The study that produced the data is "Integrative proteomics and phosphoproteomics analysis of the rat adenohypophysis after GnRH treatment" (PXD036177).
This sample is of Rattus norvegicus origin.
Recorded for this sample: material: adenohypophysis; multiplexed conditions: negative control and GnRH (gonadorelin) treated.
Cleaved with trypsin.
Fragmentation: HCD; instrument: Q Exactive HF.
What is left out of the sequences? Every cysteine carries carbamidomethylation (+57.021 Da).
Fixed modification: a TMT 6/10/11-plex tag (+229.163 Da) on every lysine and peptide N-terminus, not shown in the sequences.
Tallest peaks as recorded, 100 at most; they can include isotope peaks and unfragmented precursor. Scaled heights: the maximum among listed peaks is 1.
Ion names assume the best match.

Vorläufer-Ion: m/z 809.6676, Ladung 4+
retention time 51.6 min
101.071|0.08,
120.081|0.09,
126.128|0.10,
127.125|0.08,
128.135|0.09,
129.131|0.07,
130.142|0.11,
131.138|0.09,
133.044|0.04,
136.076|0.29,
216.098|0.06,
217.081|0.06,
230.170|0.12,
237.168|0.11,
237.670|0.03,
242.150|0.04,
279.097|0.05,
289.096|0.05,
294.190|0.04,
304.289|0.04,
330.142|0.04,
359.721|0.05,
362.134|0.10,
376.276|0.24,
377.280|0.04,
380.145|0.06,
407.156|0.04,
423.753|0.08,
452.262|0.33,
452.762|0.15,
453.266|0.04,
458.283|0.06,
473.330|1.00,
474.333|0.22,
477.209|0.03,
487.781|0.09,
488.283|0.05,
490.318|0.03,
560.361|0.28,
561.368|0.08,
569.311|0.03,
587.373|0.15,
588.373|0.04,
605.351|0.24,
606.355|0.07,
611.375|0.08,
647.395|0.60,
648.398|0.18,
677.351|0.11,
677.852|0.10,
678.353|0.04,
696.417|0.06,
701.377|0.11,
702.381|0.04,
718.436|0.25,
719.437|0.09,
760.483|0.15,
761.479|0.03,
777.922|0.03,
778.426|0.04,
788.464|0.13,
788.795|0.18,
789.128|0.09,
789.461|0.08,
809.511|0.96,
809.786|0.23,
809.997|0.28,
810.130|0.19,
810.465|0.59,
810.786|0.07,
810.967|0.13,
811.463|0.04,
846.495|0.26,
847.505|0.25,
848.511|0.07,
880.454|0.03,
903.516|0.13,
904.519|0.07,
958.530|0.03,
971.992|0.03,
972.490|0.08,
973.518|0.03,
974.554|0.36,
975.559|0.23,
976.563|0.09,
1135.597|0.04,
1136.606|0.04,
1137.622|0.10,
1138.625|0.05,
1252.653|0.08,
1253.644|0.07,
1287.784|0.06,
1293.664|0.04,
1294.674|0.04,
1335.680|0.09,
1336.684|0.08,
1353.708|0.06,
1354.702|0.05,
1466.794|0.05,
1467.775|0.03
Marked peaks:
* 376.276 = y1
* 473.330 = y2
* 237.168 = y2++
* 560.361 = y3
* 647.395 = y4
* 760.483 = y5
* 1135.597 = y8
* 1293.664 = y10
* 458.283 = b2
* 605.351 = b3
* 718.436 = b4
* 846.495 = b5
* 903.516 = b6
* 974.554 = b7
* 1137.622 = b8
* 1252.653 = b9
* 1335.680 = b10-H2O
* 216.098 = internal SQ
* 217.081 = internal DT
* 242.150 = internal LQ
* 279.097 = internal YD
* 289.096 = internal CQ
* 330.142 = internal SQN
* 362.134 = internal YDT-H2O
* 380.145 = internal YDT
* 407.156 = internal GAYD
* 477.209 = internal SQNF
* 101.071 = immonium Q
* 120.081 = immonium F
* 133.044 = immonium C(cam)
* 136.076 = immonium Y
* 230.170 = cleaved tag
* 126.128 = tag reporter
* 127.125 = tag reporter
* 128.135 = tag reporter
* 129.131 = tag reporter
* 130.142 = tag reporter
* 131.138 = tag reporter
* 237.670 = y2++ isotope
* 377.280 = y1 isotope
* 474.333 = y2 isotope
* 561.368 = y3 isotope
* 606.355 = b3 isotope
* 648.398 = y4 isotope
* 719.437 = b4 isotope
* 761.479 = y5 isotope
* 847.505 = b5 isotope
* 848.511 = b5 2nd isotope
* 904.519 = b6 isotope
* 975.559 = b7 isotope
* 976.563 = b7 2nd isotope
* 1136.606 = y8 isotope
* 1138.625 = b8 isotope
* 1294.674 = y10 isotope
* 1336.684 = b10-H2O isotope
Peptide call: DLFLQGAYDTISQNFGTCQSLSSPK, confident
Modified residues: only the fixed ones; Calculated monoisotopic mass: 3234.6273 Da; Error: +4.3 ppm; Intensity explained: 58%; Cleavages seen: 15 of 24; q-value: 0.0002; Source protein: Dipeptidyl peptidase 2 (Dpp7, Q9EPB1); Order taken from the database: D1-L2, T10-F15, G16-T17, C18-S20